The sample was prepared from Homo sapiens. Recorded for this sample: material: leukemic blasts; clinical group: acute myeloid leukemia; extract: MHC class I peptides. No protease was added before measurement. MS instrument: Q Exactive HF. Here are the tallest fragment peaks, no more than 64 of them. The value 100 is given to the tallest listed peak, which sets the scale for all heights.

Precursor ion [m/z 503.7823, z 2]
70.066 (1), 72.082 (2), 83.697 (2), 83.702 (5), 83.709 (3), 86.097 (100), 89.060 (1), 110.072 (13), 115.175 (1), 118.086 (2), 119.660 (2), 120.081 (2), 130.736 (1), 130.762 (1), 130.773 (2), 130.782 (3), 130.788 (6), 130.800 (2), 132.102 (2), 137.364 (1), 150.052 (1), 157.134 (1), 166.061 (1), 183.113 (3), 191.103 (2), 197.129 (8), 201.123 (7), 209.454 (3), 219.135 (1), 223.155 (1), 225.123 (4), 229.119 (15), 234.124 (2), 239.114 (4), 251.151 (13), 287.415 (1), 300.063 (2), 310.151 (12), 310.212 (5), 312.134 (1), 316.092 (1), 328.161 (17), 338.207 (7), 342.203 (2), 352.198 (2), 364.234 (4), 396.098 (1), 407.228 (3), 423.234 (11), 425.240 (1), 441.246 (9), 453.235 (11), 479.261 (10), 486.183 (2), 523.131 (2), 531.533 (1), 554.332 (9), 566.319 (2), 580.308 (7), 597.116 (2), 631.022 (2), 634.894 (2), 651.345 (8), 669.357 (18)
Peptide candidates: {"[-17.0265]-QLIDIIHTA": 0.99}
Modified residues: cyclisation to pyroglutamate on the N-terminus
Chemical formula: C46H75N11O14
Calculated monoisotopic mass: 1005.5495 Da
Precursor error: +0.5 ppm
Observed mass: 1005.550 Da
Order not shown by the fragments: Q1-L2, T8-A9
Matched peaks: immonium L/I at 86.097, immonium H at 110.072, y2 at 191.103, a2 at 197.129, ID-CO internal at 201.123, IH-CO internal at 223.155, b2 at 225.123, ID internal at 229.119, HT internal at 239.114, IH internal at 251.151, y3-H2O at 310.151, a3 at 310.212, y3 at 328.161, b3 at 338.207, LID internal at 342.203, IHT internal at 352.198, IIH internal at 364.234, y4-H2O at 423.234, a4 at 425.240, y4 at 441.246, b4 at 453.235, DIIH internal at 479.261, y5 at 554.332, b5 at 566.319, y6-H2O at 651.345, y6 at 669.357